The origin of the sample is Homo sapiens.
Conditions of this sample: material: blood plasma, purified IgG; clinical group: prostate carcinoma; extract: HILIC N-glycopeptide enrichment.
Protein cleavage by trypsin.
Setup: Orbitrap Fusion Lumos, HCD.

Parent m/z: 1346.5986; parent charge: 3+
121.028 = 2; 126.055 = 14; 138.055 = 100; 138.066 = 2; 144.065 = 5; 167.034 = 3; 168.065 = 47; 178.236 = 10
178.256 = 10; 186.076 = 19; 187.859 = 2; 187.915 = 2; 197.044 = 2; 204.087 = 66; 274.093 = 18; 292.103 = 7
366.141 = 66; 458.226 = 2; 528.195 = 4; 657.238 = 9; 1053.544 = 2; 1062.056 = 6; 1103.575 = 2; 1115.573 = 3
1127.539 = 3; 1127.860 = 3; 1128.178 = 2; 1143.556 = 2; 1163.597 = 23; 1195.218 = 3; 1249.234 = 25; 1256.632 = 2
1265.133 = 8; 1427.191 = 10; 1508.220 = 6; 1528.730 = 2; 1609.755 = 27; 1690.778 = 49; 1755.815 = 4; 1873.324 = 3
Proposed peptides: unassigned
Observed mass: 4036.774 Da